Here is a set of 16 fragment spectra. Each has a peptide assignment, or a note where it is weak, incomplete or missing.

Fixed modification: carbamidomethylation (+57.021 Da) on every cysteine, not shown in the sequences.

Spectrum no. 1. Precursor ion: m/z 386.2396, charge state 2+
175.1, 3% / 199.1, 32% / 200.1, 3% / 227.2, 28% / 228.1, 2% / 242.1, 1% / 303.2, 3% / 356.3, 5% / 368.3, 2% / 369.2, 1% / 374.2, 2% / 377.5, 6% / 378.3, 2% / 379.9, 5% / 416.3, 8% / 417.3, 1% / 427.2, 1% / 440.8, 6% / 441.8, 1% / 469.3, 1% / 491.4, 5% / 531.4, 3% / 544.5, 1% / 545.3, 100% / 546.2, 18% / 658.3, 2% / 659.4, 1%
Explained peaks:
175.1	y1
199.1	a2
227.2	b2
303.2	y3
545.3	y5
546.2	y5 isotope
658.3	y6
659.4	y6 isotope
Peptide candidates:
  LLLEGAR, tentative

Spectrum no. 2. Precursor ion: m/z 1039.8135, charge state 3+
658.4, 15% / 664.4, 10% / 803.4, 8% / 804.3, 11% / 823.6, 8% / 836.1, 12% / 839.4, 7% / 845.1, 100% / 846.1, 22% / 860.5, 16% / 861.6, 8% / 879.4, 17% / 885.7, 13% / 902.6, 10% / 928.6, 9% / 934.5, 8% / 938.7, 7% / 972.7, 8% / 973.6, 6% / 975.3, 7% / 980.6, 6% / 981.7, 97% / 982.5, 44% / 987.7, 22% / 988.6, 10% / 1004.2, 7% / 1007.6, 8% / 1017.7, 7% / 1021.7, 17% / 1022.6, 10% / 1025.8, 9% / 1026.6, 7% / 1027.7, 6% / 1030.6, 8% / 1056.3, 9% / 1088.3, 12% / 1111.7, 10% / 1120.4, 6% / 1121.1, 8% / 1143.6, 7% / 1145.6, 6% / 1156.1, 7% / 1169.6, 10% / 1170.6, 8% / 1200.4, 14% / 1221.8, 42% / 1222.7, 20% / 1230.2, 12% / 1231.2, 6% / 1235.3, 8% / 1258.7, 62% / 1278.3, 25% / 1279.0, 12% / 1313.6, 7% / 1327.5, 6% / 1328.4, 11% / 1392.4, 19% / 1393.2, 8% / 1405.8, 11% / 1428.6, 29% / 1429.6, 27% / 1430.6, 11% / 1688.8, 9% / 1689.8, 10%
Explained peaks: no assignments
Peptide candidates: not identified

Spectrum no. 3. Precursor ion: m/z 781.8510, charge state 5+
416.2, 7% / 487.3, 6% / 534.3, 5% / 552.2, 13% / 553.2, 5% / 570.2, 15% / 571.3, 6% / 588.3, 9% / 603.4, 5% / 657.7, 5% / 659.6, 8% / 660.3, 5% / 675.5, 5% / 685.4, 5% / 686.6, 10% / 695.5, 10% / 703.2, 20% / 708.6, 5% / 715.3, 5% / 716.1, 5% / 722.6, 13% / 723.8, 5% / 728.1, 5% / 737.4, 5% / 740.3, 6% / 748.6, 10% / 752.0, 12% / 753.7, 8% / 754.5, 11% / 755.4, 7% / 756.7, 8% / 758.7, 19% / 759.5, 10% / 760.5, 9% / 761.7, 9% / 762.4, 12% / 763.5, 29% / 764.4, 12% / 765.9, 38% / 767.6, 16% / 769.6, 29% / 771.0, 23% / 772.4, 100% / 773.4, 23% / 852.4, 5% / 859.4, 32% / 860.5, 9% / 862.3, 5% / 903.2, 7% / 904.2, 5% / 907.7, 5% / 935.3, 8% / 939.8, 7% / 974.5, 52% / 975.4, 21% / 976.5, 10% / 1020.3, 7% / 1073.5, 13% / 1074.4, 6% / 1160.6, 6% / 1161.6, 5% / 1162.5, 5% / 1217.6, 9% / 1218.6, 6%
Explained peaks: no assignments
Peptide candidates: no confident match

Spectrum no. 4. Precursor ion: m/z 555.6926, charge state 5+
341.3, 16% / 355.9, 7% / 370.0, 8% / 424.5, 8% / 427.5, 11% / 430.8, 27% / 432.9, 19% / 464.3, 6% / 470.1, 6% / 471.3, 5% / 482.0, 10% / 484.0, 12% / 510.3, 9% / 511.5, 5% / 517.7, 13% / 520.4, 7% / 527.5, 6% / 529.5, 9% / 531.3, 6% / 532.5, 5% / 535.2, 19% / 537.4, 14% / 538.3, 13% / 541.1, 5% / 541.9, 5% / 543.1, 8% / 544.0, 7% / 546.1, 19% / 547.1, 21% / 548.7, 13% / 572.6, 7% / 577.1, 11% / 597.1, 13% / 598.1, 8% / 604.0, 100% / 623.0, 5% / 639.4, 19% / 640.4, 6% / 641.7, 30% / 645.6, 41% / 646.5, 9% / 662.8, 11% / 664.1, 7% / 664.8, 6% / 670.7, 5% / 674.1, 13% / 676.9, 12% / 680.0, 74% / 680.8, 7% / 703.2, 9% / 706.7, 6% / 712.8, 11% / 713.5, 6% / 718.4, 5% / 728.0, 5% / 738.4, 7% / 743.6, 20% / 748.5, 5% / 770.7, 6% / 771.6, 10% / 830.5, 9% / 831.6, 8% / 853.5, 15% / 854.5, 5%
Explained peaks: no assignments
Peptide candidates: unassigned

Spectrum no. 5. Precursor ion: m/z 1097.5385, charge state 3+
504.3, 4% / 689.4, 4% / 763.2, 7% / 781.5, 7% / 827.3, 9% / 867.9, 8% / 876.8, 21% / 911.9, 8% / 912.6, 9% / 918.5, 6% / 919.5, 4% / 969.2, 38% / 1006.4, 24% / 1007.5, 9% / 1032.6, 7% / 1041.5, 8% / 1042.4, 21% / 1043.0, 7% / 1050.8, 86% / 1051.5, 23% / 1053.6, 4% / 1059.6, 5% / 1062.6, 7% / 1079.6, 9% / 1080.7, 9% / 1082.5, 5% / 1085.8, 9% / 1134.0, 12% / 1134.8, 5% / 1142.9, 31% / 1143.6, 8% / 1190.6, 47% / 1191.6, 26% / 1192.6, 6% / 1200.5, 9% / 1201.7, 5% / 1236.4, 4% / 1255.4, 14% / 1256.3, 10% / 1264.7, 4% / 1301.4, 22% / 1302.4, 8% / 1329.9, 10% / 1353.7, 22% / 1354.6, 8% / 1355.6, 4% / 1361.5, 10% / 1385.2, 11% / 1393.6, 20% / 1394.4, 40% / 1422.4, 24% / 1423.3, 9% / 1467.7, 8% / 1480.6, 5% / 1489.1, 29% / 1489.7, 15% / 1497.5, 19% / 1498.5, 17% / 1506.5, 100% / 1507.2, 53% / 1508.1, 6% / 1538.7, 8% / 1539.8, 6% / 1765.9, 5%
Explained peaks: no assignments
Peptide candidates: no confident match

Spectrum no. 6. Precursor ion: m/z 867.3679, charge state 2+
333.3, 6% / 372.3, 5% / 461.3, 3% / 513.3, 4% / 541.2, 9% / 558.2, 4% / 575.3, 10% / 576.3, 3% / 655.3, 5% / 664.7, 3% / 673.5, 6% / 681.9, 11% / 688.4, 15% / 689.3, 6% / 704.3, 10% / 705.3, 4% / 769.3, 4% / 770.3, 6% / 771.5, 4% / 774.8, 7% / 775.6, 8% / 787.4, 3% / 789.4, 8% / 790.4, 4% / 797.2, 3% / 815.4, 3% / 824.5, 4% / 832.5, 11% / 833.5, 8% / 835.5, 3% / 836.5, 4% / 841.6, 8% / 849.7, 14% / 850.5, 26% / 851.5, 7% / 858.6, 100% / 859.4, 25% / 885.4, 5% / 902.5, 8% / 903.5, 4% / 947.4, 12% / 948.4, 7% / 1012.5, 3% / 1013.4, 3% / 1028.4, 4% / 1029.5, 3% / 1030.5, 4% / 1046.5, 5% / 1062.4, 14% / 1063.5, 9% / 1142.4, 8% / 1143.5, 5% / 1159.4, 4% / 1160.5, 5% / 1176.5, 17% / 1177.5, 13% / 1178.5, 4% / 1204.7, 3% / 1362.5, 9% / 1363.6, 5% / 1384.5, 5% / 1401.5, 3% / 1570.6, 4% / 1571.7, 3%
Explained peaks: no assignments
Peptide candidates: not identified

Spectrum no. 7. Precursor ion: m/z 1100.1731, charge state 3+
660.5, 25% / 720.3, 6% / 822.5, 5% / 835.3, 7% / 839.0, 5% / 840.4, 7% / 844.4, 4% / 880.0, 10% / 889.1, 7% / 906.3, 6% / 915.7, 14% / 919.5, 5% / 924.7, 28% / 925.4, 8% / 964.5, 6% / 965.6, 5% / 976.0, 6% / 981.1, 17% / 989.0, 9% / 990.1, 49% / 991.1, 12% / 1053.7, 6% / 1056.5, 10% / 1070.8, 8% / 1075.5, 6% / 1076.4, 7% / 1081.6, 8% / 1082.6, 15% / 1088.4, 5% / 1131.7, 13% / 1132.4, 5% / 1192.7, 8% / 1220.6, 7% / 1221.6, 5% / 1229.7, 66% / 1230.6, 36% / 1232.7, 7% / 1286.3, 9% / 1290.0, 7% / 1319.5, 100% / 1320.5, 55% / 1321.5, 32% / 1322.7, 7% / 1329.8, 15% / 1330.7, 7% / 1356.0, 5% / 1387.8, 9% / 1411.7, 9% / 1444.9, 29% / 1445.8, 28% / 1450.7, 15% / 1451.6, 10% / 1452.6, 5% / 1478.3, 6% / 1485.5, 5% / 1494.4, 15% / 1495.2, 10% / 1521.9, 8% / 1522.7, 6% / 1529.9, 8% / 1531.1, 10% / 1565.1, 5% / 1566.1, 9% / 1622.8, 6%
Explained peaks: no assignments
Peptide candidates: unknown

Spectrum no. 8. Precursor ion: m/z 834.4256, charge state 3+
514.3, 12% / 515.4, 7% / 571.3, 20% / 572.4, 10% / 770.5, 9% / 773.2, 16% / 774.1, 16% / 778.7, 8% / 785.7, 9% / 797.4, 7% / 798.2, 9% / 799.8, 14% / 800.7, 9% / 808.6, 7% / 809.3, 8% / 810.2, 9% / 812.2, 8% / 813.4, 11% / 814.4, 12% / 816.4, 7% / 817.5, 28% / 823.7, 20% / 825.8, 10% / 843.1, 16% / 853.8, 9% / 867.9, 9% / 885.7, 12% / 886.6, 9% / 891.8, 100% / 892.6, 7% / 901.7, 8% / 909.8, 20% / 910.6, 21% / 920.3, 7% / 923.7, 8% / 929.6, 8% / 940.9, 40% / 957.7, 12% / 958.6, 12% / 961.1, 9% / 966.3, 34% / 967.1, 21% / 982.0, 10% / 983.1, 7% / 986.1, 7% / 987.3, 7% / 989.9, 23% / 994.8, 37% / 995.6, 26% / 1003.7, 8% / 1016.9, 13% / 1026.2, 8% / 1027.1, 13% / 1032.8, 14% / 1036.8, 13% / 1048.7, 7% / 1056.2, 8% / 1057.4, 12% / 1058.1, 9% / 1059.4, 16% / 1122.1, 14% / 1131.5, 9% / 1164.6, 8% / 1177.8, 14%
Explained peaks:
514.3	y4
571.3	y5
572.4	y5 isotope
797.4	y7
909.8	b15(2+)
910.6	y8
966.3	b16(2+)
994.8	b17(2+)
1059.4	b18(2+)
Peptide candidates:
  DFRQELIEDGQEMLLIGEPIR, doubtful

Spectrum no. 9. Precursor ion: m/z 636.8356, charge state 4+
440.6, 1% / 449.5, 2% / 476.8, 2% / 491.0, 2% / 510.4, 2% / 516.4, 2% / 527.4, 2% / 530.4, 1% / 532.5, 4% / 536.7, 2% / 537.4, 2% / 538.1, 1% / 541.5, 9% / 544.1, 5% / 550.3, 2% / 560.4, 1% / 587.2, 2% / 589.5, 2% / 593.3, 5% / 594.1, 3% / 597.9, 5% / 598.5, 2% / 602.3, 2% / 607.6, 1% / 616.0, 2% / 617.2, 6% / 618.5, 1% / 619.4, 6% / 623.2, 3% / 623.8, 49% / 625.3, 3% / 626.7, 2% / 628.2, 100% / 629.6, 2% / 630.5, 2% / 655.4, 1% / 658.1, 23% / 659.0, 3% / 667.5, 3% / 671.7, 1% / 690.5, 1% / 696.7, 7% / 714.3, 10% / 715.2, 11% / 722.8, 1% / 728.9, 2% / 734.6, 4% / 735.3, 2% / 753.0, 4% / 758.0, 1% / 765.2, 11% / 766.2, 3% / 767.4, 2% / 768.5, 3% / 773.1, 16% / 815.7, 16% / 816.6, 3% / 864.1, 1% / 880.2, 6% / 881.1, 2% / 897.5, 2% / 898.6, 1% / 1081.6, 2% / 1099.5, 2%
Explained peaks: no assignments
Peptide candidates: unidentified

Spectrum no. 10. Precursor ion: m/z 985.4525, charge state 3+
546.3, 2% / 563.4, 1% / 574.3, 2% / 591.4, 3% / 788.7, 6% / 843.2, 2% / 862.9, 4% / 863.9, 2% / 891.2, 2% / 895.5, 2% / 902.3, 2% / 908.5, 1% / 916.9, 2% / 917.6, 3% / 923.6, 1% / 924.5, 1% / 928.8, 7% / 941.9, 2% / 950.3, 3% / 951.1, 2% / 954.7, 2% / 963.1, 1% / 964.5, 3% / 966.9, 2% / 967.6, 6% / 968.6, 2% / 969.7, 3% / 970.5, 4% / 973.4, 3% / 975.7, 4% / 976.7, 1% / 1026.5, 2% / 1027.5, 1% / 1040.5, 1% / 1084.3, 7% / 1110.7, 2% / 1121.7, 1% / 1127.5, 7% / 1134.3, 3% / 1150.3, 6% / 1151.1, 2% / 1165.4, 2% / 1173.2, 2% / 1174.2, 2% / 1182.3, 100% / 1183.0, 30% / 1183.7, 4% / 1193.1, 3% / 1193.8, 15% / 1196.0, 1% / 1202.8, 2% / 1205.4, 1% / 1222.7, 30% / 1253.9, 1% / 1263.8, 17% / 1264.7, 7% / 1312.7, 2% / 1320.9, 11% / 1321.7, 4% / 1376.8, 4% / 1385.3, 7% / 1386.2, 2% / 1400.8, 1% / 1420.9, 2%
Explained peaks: no assignments
Peptide candidates: unknown

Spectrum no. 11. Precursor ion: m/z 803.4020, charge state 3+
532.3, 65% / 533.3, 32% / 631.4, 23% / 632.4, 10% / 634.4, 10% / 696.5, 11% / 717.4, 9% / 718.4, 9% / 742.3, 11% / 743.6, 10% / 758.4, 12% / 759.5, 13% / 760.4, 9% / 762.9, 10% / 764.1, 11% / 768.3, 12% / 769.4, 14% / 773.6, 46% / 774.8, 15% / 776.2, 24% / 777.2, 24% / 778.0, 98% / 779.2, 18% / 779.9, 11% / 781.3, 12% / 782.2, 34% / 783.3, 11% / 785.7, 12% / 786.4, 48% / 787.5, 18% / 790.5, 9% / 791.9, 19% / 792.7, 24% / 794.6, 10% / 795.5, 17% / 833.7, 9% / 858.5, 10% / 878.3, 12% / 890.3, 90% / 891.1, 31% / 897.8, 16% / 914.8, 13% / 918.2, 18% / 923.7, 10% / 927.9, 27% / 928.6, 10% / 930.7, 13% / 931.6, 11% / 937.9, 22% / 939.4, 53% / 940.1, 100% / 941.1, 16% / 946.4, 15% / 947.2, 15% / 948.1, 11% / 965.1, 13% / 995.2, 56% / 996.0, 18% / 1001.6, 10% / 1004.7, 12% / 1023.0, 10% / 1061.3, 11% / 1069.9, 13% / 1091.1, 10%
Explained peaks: no assignments
Peptide candidates: no confident match

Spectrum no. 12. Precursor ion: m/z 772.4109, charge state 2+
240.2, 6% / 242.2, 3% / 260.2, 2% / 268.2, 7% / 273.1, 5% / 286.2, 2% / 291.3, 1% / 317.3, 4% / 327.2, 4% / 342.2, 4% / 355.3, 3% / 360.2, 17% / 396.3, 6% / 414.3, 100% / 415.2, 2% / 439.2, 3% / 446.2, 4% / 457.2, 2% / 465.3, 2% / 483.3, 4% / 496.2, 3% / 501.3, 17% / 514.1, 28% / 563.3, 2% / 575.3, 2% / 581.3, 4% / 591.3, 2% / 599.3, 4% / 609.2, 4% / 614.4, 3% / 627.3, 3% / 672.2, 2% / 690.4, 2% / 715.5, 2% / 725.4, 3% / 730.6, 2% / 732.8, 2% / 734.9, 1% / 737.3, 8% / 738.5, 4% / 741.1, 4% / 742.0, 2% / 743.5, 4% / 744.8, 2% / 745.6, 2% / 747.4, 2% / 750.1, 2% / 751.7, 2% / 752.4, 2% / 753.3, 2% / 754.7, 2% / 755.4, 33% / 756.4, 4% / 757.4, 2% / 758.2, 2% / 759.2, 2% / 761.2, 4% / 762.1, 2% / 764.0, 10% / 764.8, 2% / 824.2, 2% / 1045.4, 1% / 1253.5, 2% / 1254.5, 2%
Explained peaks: no assignments
Peptide candidates: not identified

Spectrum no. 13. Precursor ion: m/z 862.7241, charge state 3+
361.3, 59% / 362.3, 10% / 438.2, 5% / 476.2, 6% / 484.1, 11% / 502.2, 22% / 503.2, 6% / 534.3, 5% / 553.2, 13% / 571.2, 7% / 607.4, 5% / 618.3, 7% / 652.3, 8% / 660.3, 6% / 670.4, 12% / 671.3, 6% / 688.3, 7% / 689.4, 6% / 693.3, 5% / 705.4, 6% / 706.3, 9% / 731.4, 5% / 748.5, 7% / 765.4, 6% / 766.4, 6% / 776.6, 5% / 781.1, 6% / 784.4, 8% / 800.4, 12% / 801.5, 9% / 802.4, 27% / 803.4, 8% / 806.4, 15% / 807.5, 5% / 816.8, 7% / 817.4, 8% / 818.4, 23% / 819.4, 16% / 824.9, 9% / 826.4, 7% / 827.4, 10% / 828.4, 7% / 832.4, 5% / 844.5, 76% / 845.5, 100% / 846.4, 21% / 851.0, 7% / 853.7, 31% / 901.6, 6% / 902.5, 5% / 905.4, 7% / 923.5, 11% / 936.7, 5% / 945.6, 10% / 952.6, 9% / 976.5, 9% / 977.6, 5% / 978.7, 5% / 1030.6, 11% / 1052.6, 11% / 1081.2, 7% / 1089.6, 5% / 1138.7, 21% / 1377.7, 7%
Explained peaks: no assignments
Peptide candidates: unassigned

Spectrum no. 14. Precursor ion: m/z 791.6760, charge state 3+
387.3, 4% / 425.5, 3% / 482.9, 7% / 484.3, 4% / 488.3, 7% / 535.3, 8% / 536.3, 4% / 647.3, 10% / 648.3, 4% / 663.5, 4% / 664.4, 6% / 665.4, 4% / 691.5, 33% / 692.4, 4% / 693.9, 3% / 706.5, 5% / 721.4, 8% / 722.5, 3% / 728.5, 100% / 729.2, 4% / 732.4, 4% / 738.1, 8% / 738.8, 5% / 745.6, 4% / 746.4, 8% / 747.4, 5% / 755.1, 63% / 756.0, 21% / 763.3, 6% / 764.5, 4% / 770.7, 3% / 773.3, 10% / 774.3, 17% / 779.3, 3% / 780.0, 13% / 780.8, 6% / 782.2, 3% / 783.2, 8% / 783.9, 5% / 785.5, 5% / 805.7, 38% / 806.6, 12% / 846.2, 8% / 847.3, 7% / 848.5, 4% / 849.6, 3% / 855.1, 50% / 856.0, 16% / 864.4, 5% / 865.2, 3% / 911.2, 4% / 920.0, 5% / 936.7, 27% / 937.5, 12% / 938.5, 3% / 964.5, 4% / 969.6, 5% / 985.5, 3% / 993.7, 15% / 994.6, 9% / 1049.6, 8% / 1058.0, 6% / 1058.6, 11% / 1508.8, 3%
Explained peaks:
647.3	y12(2+)
763.3	b7
805.7	y15(2+)
993.7	y18(2+)
1058.0	y20(2+)
Peptide candidates:
  EEAGCDTSACATTIQTTGDEKK, tentative

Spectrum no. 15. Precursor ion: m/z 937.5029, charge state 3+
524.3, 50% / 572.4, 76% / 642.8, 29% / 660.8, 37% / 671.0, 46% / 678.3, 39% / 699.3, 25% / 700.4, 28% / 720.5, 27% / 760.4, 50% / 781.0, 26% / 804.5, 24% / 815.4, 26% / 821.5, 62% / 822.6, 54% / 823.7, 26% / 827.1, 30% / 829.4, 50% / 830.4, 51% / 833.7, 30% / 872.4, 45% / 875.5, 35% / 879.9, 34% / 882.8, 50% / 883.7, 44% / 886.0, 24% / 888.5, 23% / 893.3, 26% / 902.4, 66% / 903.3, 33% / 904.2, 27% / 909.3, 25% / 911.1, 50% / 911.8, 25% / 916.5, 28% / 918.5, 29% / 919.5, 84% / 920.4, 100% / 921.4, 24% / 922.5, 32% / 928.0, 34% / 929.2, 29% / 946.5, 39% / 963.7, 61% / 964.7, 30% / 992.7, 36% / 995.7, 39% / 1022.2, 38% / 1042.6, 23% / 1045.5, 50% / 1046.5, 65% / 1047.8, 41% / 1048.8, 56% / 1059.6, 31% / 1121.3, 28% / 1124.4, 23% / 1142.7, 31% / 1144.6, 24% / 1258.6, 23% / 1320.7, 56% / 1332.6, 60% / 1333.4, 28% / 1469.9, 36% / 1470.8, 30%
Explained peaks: no assignments
Peptide candidates: no reliable match

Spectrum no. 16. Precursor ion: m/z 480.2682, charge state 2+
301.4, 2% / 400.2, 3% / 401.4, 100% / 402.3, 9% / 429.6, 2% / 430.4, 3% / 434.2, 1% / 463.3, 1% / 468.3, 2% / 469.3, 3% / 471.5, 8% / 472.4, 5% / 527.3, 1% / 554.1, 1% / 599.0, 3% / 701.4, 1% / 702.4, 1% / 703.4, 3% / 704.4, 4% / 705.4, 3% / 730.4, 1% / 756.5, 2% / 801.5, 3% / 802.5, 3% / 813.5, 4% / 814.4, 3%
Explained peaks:
813.5	b7
814.4	b7 isotope
Peptide candidates:
  VCVLVQNK, tentative

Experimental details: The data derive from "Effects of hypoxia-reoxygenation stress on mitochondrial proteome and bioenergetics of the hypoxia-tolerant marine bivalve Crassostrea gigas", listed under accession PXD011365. Taxonomy: Magallana gigas. Digestion was done with trypsin. Fragments were measured at unit resolution, so match them within 0.5 m/z.